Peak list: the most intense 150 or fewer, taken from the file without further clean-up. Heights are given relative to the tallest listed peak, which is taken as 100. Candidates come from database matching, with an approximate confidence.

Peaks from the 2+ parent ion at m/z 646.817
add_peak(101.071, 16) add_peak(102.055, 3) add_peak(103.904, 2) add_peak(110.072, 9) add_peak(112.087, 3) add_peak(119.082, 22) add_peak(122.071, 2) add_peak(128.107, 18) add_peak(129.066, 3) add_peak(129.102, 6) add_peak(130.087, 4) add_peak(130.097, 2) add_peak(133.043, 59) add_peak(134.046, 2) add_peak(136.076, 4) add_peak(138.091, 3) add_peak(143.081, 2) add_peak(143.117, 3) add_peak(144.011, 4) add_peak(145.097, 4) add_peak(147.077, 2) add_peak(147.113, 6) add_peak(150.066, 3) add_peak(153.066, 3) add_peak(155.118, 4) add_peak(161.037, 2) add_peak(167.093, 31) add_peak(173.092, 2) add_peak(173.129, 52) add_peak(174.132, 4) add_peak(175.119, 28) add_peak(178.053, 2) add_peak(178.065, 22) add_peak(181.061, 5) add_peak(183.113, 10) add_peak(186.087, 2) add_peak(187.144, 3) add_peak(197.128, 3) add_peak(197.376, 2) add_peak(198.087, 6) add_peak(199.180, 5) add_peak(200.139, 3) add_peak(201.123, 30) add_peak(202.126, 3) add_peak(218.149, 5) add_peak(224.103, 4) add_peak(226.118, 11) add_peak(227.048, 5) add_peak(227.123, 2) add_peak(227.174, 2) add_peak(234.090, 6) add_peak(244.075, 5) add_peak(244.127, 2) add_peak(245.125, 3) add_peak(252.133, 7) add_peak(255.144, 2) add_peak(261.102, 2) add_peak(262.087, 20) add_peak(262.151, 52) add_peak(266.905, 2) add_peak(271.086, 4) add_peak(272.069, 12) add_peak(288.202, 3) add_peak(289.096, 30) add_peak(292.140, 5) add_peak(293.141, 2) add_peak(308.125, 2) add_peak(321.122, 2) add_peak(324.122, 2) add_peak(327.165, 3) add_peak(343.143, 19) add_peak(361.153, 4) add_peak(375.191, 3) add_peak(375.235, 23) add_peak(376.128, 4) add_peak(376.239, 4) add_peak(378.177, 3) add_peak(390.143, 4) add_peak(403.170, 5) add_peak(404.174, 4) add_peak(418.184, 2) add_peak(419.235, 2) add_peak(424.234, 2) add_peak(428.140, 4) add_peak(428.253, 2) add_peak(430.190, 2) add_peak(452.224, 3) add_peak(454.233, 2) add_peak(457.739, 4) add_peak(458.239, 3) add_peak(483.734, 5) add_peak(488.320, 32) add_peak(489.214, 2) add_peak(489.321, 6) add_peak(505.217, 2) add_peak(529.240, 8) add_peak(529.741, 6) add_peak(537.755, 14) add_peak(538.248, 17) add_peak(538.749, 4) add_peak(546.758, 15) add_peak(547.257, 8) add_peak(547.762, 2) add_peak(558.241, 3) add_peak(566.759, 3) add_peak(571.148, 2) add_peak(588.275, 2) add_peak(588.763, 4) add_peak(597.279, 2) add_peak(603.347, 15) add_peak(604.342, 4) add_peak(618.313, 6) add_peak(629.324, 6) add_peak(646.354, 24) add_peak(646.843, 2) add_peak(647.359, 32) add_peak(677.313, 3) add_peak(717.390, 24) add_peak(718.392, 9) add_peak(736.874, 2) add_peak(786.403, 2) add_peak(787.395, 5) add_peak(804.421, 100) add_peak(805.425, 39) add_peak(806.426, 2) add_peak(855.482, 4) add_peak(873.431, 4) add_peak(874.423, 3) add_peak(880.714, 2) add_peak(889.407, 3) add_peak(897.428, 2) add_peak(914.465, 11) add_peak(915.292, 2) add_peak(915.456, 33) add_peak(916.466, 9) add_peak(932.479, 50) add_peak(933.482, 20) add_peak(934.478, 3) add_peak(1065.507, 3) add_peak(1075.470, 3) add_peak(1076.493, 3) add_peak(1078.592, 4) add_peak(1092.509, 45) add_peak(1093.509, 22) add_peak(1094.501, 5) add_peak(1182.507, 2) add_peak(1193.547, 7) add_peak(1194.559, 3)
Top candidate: VTC[Carbamidomethyl]QSNDLISR [99%]
Intensity explained: 67%
Cleavages seen: 10 of 10
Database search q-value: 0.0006
Neutral mass: 1291.619 Da
Order not fixed by the main ion series: none
Fragment matches:
m/z 101.071: immonium Q
m/z 112.087: immonium R-NH3
m/z 133.043: immonium C(cam)
m/z 134.046: immonium C(cam) M+1
m/z 173.129: a2
m/z 174.132: a2 M+1
m/z 175.119: y1
m/z 183.113: b2-H2O
m/z 199.180: LI-CO internal
m/z 201.123: b2
m/z 202.126: b2 M+1
m/z 227.174: LI internal
m/z 234.090: TC[Carbamidomethyl]-CO internal
m/z 244.075: TC[Carbamidomethyl]-H2O internal
m/z 245.125: y2-NH3
m/z 261.102: C[Carbamidomethyl]Q-CO internal
m/z 262.087: TC[Carbamidomethyl] internal
m/z 262.151: y2
m/z 289.096: C[Carbamidomethyl]Q internal
m/z 343.143: b3-H2O
m/z 361.153: b3
m/z 375.235: y3
m/z 376.128: C[Carbamidomethyl]QS internal
m/z 376.239: y3 M+1
m/z 390.143: TC[Carbamidomethyl]Q internal
m/z 430.190: SNDL internal
m/z 457.739: y8-H2O++
m/z 458.239: y8-H2O++ M+1
m/z 488.320: y4
m/z 489.214: b4
m/z 489.321: y4 M+1
m/z 537.755: y9-H2O++
m/z 538.248: y9-NH3++
m/z 538.749: y9-NH3++ M+1
m/z 546.758: y9++
m/z 547.257: y9++ M+1
m/z 547.762: y9++ M+2
m/z 588.275: y10-H2O++
m/z 588.763: y10-NH3++
m/z 597.279: y10++
m/z 603.347: y5
m/z 717.390: y6
m/z 718.392: y6 M+1
m/z 786.403: y7-H2O
m/z 787.395: y7-NH3
m/z 804.421: y7
m/z 805.425: y7 M+1
m/z 806.426: y7 M+2
m/z 914.465: y8-H2O
m/z 915.456: y8-NH3
m/z 916.466: y8-NH3 M+1
m/z 932.479: y8
m/z 933.482: y8 M+1
m/z 934.478: y8 M+2
m/z 1092.509: y9
m/z 1093.509: y9 M+1
m/z 1193.547: y10
m/z 1194.559: y10 M+1

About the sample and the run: For digestion, trypsin was used. The mass spectrometer used was Q Exactive, with HCD as the fragmentation method.